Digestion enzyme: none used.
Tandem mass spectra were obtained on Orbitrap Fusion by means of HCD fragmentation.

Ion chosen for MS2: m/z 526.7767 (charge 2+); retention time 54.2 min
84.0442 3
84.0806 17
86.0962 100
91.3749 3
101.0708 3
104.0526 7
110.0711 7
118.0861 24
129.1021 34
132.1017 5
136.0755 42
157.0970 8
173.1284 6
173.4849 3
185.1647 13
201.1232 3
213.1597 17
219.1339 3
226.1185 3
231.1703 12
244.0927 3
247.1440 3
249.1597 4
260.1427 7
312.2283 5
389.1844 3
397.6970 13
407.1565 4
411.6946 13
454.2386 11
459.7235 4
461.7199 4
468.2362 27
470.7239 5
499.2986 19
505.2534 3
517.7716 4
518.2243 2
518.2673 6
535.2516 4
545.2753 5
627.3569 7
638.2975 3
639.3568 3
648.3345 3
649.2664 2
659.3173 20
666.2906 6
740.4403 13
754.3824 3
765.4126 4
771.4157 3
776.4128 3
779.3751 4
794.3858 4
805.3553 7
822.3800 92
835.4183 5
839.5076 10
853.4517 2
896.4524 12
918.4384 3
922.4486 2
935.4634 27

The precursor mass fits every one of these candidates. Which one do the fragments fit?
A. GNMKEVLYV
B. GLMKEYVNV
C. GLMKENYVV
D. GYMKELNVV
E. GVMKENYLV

Choose E, GVMKENYLV. Per candidate, the matched b and y ions number 4 for A, 3 for B, 3 for C, 3 for D and 11 for E.

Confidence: 0.99
Peak annotations:
84.0442  imm. E-H2O
84.0806  imm. K-NH3
86.0962  imm. L/I
104.0526  imm. M
118.0861  y1
129.1021  a2
136.0755  imm. Y
157.0970  b2
231.1703  y2
244.0927  int(EN)
260.1427  a3
389.1844  int(MKE)
407.1565  int(ENY)
411.6946  b7++
459.7235  b8-NH3++
468.2362  b8++
517.7716  parent-H2O++
518.2673  parent-NH3++
535.2516  int(KENY)
545.2753  b5
659.3173  b6
765.4126  y6
794.3858  a7
805.3553  b7-NH3
822.3800  b7
896.4524  y7
918.4384  b8-NH3
935.4634  b8
Probable co-eluting peptide: VLVLQPQRV, charge 2, m/z 526.34; its peaks: b2 213.1597, b3 312.2283, y4 499.2986, y5 627.3569, y6 740.4403, y7 839.5076